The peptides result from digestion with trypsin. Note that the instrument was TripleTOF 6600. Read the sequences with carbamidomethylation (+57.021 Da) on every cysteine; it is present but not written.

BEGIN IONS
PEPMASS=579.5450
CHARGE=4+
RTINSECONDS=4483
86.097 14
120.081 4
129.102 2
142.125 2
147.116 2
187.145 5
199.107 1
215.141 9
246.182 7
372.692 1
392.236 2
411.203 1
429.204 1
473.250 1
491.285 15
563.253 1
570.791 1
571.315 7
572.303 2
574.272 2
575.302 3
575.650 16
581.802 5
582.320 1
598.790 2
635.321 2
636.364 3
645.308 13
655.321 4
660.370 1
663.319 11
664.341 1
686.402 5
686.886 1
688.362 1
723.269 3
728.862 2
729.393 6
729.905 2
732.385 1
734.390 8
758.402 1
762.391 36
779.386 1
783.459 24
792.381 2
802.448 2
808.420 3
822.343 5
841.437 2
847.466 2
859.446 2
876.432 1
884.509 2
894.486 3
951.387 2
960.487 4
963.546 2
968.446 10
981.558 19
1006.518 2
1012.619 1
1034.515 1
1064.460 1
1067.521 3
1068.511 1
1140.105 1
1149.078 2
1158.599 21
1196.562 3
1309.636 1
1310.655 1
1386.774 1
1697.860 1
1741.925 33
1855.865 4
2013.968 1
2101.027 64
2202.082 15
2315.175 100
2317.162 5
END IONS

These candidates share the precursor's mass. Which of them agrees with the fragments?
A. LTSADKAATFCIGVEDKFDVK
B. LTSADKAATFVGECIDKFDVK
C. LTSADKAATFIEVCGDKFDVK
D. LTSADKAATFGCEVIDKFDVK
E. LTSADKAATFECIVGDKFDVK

C
A count of matched b and y ions gives 14 for A, 14 for B, 18 for C, 14 for D and 14 for E.

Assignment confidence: 99%
Fragment matches: 86.10 is Imm-L/I; 120.08 is Imm-F; 129.10 is y1-H2O; 187.15 is a2; 215.14 is b2; 246.18 is y2; 598.79 is y10++; 636.36 is y5; 655.32 is y11++; 728.86 is y12++; 758.40 is b8; 779.39 is y13++; 808.42 is y7; 841.44 is b9-H2O; 859.45 is b9; 968.45 is y8; 1006.52 is b10; 1067.52 is y9; 1196.56 is y10; 1309.64 is y11; 2013.97 is y18; 2101.03 is y19; 2202.08 is y20